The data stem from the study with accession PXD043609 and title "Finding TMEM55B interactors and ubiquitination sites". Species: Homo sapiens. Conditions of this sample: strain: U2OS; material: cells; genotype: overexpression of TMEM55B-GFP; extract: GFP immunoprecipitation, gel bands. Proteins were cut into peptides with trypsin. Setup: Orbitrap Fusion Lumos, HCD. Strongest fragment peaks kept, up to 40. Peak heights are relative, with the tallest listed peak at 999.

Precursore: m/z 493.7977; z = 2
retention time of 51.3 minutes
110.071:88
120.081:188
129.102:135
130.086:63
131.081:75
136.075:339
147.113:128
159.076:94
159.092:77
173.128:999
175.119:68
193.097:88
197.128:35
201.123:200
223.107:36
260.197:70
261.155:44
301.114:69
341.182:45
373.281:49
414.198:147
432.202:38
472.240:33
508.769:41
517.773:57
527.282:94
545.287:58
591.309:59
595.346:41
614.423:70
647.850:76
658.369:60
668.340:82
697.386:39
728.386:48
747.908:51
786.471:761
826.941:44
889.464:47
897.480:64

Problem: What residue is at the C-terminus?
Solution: Lysine (K)

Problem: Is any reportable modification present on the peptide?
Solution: Modifications to report: none.

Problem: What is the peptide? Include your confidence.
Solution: SIGDQIILK
Reliability: 0.99

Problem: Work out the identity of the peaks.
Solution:
129.102	y1-H2O+
130.086	y1-NH3+
147.113	y1+
173.128	a2+
201.123	b2+
260.197	y2+
301.114	int(GDQ)
373.281	y3+
414.198	int(IGDQ)
614.423	y5+
786.471	y7+

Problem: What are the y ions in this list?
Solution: y1, y2, y3, y5 and y7.